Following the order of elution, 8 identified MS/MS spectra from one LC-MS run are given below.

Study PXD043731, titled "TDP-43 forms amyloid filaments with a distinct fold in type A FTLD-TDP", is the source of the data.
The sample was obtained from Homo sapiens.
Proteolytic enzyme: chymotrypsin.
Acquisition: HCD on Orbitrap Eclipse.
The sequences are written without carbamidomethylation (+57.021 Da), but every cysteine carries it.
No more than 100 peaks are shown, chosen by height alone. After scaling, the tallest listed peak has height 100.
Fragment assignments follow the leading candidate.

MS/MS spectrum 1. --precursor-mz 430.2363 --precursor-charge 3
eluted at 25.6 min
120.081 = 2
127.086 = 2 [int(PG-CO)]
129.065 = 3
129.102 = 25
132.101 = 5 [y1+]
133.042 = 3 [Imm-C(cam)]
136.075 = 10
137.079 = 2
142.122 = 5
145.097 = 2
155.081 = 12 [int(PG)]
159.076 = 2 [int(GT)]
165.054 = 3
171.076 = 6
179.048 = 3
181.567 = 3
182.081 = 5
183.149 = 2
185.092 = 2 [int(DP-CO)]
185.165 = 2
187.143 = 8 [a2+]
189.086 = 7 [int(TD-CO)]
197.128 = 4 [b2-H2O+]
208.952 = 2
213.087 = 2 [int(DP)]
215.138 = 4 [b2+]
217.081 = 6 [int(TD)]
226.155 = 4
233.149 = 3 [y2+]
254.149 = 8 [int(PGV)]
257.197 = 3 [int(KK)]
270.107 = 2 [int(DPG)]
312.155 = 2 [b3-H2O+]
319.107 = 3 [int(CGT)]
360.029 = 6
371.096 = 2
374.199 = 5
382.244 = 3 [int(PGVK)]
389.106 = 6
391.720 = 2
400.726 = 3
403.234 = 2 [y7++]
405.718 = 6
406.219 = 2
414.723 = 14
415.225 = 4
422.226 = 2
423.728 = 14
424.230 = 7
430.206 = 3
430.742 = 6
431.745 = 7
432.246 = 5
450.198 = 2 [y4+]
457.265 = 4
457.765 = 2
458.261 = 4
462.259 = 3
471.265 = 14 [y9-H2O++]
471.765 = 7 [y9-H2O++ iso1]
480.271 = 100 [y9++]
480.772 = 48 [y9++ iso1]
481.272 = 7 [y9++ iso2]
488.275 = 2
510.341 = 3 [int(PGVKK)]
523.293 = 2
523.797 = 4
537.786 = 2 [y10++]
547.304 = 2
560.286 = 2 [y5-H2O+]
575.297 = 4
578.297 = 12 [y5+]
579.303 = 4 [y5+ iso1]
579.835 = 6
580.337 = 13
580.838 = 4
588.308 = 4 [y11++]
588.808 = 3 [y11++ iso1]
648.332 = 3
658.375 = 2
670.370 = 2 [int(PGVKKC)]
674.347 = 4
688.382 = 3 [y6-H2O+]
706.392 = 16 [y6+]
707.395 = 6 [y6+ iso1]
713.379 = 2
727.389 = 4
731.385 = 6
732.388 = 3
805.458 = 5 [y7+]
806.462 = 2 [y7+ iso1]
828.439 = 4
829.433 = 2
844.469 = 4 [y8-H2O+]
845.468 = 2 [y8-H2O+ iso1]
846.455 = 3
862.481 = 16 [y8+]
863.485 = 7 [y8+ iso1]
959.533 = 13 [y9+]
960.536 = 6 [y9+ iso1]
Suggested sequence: ITDPGVKKCGTL (secure, 99%)
PTMs: only the fixed ones
Molecular formula: C55H97N15O18S
Share of listed intensity explained: 60%
From protein: Heat shock 70 kDa protein 12A (HSPA12A, O43301)
Neutral mass: 1287.687 Da
Order taken from the database: C9-G10

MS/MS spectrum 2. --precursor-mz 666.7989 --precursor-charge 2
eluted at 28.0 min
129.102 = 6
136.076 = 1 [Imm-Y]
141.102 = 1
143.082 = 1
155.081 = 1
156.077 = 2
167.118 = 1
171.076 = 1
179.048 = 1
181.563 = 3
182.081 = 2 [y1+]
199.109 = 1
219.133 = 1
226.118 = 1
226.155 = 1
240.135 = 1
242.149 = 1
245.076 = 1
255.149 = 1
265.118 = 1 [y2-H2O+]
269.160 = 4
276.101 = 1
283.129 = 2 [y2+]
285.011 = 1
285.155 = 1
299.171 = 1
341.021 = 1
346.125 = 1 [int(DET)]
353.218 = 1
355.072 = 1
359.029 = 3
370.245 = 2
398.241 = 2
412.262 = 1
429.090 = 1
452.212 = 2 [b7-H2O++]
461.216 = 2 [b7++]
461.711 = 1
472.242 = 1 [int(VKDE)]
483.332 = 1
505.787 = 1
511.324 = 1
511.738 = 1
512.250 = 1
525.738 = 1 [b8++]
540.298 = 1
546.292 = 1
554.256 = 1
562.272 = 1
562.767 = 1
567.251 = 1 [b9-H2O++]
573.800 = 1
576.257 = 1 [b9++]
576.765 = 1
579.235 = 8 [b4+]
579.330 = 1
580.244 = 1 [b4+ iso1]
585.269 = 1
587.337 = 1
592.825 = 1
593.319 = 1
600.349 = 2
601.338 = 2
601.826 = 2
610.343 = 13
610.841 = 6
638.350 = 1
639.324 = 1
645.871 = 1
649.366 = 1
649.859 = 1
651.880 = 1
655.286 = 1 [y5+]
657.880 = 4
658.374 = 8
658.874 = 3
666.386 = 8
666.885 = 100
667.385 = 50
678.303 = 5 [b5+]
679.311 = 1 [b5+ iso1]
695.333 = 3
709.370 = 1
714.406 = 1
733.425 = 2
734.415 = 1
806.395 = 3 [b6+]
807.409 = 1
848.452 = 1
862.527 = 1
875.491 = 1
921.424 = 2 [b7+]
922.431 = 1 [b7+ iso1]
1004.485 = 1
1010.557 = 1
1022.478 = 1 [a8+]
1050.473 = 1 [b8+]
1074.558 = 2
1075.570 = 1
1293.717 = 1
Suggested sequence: RFCDVKDETY (secure, 99%)
PTMs: only the fixed ones
Molecular formula: C57H85N15O20S
Share of listed intensity explained: 12%
From protein: Serine protease 23 (PRSS23, O95084)
Neutral mass: 1331.583 Da
Order taken from the database: R1-D4

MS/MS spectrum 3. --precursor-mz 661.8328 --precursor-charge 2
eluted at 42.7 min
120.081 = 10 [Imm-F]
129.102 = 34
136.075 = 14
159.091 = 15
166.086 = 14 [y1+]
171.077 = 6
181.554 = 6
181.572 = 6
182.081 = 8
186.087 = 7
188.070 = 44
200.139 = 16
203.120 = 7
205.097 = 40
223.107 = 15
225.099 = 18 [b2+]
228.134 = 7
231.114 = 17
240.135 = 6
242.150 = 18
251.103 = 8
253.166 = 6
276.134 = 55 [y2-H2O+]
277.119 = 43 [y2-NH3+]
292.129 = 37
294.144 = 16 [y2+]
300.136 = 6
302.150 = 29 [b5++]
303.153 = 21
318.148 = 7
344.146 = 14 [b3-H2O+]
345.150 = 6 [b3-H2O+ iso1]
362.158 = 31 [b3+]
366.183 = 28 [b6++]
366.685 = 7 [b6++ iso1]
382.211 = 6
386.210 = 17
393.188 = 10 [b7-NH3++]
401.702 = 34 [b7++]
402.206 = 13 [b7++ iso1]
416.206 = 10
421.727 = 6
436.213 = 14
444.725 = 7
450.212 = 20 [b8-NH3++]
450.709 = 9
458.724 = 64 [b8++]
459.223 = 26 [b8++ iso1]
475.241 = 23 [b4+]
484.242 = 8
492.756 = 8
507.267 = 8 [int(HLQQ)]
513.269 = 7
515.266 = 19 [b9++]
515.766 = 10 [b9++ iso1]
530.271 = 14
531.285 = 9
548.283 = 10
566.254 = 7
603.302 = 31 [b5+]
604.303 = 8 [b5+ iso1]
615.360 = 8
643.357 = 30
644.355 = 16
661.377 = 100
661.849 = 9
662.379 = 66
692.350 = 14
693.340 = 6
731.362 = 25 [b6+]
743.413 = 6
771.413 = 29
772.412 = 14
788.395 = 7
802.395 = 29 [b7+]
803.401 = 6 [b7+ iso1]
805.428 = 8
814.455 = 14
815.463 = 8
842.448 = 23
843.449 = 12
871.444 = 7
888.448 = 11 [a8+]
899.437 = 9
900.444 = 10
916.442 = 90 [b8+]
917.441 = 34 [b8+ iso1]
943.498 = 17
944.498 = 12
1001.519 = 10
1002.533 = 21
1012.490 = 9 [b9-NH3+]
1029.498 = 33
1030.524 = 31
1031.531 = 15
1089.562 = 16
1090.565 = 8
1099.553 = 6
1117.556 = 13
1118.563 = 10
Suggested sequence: SHHLQQANIQF (secure, 99%)
PTMs: none
Molecular formula: C58H87N19O17
Share of listed intensity explained: 41%
From protein: Cytoplasmic dynein 1 heavy chain 1 (DYNC1H1, Q14204)
Neutral mass: 1321.651 Da
Order taken from the database: S1-H2

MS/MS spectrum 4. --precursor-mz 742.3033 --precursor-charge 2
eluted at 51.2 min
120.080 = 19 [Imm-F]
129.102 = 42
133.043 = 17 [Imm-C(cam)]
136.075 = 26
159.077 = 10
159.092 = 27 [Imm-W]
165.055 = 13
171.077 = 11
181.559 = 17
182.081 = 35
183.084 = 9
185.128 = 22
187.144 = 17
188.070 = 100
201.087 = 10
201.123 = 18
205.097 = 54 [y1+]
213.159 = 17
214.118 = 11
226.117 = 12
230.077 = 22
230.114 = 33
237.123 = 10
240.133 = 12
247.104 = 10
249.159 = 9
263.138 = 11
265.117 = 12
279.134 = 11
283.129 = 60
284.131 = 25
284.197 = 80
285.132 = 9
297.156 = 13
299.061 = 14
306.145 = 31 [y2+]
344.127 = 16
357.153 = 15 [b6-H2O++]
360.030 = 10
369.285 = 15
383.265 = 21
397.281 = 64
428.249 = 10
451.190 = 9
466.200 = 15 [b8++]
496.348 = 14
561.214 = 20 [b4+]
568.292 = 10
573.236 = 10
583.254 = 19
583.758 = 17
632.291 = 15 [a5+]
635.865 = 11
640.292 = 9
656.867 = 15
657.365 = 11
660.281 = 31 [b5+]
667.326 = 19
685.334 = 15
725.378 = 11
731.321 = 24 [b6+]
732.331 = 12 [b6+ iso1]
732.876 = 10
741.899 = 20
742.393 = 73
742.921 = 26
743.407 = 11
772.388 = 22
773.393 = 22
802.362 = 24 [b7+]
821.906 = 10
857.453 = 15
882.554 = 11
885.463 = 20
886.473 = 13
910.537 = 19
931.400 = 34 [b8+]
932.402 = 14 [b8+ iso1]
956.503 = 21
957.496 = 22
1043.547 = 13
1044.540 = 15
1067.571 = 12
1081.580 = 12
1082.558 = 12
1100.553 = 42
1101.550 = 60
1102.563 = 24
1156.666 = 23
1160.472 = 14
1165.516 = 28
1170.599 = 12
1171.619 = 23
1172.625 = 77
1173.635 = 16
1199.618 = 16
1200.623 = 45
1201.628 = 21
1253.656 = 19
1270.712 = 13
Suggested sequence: FM(ox)EHVAAECSTW (secure, 98%)
PTMs: oxidation on M2
Molecular formula: C64H90N16O21S2
Share of listed intensity explained: 16%
From protein: Thiol S-methyltransferase TMT1A (TMT1A, Q9H8H3)
Neutral mass: 1482.592 Da
Order taken from the database: F1-H4, C9-S10

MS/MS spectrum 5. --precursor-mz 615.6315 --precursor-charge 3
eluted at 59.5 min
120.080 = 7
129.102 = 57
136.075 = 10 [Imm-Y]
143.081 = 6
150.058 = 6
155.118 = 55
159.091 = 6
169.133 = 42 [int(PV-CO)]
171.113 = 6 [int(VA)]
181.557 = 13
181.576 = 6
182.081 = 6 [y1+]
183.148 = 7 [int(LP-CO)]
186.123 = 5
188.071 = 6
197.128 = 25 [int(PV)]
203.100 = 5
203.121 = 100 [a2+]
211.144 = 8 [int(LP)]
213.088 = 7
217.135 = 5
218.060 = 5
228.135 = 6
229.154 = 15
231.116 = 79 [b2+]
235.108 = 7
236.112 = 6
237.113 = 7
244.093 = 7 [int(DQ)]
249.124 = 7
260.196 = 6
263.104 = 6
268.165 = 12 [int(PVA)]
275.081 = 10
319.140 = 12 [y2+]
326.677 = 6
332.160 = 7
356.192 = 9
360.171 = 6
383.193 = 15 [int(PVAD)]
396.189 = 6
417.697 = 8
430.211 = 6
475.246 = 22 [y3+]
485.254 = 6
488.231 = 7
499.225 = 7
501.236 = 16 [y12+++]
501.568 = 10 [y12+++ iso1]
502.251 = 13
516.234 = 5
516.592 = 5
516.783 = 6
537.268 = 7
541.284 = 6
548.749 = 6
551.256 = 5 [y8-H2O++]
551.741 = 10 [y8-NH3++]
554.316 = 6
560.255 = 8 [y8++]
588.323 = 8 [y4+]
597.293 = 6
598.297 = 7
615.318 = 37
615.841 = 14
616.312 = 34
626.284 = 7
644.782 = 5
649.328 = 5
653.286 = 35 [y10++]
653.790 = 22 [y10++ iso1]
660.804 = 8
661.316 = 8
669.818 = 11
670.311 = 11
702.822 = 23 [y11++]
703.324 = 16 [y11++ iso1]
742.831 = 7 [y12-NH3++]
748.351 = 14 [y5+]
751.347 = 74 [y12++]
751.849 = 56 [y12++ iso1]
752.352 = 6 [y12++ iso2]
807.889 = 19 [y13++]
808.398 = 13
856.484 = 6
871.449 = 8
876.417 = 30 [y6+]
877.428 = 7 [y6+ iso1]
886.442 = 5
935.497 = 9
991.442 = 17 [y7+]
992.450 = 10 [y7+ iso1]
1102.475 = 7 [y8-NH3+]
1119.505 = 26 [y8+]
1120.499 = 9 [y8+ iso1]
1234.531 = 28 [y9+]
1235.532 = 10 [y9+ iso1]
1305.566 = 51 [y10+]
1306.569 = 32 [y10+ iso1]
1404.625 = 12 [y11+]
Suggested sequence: VMLPVADQDQCIRHY (secure, 99%)
PTMs: only the fixed ones
Molecular formula: C79H125N23O24S2
Share of listed intensity explained: 61%
From protein: Haptoglobin (HP, P00738)
Neutral mass: 1843.873 Da
Order taken from the database: V1-M2

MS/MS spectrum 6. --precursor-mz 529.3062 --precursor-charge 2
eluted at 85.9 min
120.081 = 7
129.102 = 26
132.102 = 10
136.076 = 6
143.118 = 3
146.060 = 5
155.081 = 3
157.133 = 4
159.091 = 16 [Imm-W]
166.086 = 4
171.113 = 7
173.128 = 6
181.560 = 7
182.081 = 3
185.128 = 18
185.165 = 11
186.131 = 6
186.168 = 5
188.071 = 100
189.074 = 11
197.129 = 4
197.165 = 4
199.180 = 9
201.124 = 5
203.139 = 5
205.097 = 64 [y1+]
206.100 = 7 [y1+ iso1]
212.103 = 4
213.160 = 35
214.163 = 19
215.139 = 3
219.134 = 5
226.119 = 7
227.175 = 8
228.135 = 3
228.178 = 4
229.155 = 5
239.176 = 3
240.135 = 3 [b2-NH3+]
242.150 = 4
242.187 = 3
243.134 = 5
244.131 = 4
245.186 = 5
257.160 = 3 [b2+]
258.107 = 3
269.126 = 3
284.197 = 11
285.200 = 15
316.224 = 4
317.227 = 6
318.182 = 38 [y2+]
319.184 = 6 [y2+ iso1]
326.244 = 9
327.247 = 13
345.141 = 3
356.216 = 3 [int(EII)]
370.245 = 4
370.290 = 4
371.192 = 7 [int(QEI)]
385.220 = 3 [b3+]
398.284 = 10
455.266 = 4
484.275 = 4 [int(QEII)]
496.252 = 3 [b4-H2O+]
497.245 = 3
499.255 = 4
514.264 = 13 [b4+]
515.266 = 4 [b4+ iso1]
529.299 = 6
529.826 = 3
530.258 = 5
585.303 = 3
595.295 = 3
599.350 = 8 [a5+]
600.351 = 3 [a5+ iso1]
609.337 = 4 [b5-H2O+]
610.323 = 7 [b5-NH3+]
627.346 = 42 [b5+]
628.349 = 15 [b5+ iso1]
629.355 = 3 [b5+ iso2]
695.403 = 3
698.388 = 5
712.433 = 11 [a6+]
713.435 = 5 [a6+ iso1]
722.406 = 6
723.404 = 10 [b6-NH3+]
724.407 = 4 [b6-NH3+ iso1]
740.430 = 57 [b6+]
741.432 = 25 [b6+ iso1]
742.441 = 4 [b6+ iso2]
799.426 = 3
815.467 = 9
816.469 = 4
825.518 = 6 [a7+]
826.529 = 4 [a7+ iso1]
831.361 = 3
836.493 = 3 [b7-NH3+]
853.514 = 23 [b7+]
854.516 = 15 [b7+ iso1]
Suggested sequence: KQQEIILW (secure, 99%)
PTMs: none
Molecular formula: C50H80N12O13
Share of listed intensity explained: 44%
From protein: Vacuolar protein sorting-associated protein 26A (VPS26A, O75436)
Neutral mass: 1056.598 Da
Order taken from the database: K1-Q2

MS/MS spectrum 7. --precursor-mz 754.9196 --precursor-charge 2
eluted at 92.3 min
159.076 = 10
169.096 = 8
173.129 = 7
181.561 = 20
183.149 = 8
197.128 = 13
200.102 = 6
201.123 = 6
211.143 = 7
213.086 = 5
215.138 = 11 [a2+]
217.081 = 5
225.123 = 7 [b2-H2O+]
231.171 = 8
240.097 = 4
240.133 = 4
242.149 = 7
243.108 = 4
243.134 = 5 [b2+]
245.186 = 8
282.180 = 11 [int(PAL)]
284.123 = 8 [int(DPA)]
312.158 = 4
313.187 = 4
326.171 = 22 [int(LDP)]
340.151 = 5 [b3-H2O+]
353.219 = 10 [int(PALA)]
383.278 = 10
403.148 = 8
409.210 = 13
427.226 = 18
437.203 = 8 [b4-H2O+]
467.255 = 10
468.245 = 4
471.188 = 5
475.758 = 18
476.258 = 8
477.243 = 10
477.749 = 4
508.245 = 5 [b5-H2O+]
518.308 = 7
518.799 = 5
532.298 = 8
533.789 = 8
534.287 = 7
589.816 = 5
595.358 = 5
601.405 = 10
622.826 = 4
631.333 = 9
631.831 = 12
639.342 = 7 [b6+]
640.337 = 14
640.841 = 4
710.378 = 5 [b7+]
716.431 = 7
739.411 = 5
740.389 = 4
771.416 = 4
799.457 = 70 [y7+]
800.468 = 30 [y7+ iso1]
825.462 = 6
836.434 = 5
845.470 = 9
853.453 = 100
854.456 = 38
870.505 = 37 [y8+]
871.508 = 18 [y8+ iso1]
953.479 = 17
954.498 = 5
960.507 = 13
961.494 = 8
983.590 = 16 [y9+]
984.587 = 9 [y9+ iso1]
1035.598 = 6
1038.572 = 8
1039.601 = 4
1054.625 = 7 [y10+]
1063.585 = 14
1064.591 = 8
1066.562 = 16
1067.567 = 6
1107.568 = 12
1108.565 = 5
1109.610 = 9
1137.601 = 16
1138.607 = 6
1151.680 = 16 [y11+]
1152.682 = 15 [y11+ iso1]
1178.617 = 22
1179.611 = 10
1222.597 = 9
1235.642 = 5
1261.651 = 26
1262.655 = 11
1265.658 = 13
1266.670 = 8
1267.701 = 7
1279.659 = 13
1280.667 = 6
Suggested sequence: ELDPALAPVVSREL (secure, 99%)
PTMs: none
Molecular formula: C67H113N17O22
Share of listed intensity explained: 28%
From protein: AH receptor-interacting protein (AIP, O00170)
Neutral mass: 1507.825 Da
Order taken from the database: E1-L2, P8-L14
Further peaks fit a co-eluting peptide: TGEDFDEDLRTVL (2+, m/z 755.36): b2+ (159.076), y2+ (231.171), b4+ (403.148), y5+ (601.405), y6+ (716.431), y7+ (845.470), y8+ (960.507), y9+ (1107.568), y10+ (1222.597)

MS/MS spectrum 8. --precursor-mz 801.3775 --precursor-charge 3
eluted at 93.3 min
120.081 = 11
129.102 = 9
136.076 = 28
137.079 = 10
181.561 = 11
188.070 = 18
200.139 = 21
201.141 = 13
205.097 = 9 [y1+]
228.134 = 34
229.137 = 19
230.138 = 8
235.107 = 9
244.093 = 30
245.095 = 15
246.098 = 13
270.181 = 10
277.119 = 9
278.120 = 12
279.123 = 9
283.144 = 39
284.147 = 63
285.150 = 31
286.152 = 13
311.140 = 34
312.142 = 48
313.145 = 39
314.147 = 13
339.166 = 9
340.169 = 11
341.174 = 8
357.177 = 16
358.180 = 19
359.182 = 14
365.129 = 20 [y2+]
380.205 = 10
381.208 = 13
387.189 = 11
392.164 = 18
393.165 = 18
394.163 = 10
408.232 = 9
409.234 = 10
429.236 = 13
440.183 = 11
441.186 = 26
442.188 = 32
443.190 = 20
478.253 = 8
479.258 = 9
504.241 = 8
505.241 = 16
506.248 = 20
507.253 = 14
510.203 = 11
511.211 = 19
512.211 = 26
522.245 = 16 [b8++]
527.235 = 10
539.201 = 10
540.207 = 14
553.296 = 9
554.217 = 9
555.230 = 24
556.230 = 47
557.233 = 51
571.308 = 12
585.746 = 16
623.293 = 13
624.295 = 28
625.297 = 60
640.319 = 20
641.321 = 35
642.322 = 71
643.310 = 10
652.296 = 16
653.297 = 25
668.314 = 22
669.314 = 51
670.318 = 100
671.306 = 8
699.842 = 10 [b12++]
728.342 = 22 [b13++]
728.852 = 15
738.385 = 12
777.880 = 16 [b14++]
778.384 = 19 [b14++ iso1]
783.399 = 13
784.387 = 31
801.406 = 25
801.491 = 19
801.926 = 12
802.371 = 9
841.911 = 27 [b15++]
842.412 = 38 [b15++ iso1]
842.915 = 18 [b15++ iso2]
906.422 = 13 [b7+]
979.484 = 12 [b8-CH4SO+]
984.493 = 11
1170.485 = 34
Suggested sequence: M(ox)RECISIHVGQAGVQIGNACW (probable, 90%)
PTMs: oxidation on M1
Molecular formula: C100H160N32O31S3
Share of listed intensity explained: 11%
Neutral mass: 2401.111 Da
Order taken from the database: M1-I7, V9-A12, I16-A19